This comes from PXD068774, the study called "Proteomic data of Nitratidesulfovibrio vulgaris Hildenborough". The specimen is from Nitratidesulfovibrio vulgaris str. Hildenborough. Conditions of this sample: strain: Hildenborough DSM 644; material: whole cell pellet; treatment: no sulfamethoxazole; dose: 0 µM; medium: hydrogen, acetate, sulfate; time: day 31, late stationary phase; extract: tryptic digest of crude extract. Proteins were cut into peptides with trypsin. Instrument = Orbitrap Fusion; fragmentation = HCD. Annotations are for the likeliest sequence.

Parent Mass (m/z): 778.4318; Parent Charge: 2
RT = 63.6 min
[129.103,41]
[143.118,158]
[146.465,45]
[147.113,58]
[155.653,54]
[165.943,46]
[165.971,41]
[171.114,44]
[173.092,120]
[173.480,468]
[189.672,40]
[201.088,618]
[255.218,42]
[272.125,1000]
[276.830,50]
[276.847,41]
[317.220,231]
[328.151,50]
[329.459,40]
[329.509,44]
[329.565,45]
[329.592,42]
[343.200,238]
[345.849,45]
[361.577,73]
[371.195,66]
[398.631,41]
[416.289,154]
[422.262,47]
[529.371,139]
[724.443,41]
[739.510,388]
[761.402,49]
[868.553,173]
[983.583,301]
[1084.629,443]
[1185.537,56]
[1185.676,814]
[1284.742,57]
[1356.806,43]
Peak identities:
147.113,y(1)+
317.220,y(3)+
416.289,y(4)+
529.371,y(5)+
739.510,y(7)+
868.553,y(8)+
983.583,y(9)+
1084.629,y(10)+
1185.676,y(11)+
1284.742,y(12)+
201.088,b(2)+
272.125,b(3)+
371.195,b(4)+
129.103,y(1)-H2O+
173.092,a(2)+
343.200,a(4)+
143.118,AV-CO internal
171.114,AV internal
Possible identities:
- AEAVTTDEPILVGLK (99%)
Mods: none; Molecular formula: C69H118N16O24; Share of listed intensity explained: 78%; Bonds covered: 11 of 14; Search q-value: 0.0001; Protein match: Amino acid ABC transporter, periplasmic amino acid-binding protein (DVU_2342, Q729K8); Location: 181-195; Protein's organism: Nitratidesulfovibrio vulgaris; Neutral mass: 1554.849 Da